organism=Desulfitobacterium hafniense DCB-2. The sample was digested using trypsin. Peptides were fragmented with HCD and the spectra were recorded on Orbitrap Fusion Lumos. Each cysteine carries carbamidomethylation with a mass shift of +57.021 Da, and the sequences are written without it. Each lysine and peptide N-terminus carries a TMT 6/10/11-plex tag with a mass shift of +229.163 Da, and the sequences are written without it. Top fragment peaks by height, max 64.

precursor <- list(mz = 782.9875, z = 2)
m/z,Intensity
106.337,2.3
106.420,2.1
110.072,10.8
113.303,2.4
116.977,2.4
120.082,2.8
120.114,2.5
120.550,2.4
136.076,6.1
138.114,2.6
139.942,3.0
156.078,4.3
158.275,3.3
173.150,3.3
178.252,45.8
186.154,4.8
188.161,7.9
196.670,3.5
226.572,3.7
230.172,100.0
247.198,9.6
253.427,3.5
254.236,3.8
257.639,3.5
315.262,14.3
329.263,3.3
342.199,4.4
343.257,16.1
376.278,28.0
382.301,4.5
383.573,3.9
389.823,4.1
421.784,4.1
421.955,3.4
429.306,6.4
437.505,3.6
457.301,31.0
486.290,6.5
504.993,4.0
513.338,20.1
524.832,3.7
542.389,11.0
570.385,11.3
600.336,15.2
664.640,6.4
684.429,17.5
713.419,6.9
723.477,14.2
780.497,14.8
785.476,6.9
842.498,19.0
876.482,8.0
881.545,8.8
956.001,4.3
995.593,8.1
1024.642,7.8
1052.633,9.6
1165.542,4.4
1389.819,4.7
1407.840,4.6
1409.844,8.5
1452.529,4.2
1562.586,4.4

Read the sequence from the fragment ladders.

From precursor m/z 782.9875 and charge 2+, the neutral mass comes to 1563.960 Da.

y series, C-terminal residue first, counted from water plus a proton (19.018):
y1 376.278: +357.260 = K(+229.16)
y2 513.338: +137.060 = H
y4 723.477: +210.139 = possibly L/I + P (order not shown)
y5 780.497: +57.020 = G
y6 881.545: +101.048 = T
y7 995.593: +114.048 = N
End of the y ladder to MH+: 569.37 = an unassigned stretch

Here is the b series, read from the N-terminus and starting from a proton (1.007):
b1 343.257: +342.250 = L/I with the terminal +229.16
b2 457.301: +114.044 = N
b3 570.385: +113.084 = L/I
b4 684.429: +114.044 = N
b5 785.476: +101.047 = T
b6 842.498: +57.022 = G
b8 1052.633: +210.135 = possibly L/I + P (order not shown)
Last b -> MH+ - H2O (whole peptide): 494.32 = possibly H + K(+229.16) (order not shown)

Result: LNLNTG<gap 210.135>HK, incomplete where a mass is shown. Each L may be isoleucine.

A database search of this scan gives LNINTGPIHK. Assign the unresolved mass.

210.135: PI, 210.137 by calculation
Whole peptide: calculated 1563.950 Da, measured 1563.960.

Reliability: firm, 99%
Labelled peaks: 110.072 (H immonium), 230.172 (intact tag), 315.262 (a1), 343.257 (b1), 376.278 (y1), 429.306 (a2), 457.301 (b2), 513.338 (y2), 542.389 (a3), 570.385 (b3), 684.429 (b4), 723.477 (y4), 780.497 (y5), 785.476 (b5), 842.498 (b6), 881.545 (y6), 995.593 (y7), 1024.642 (a8), 1052.633 (b8)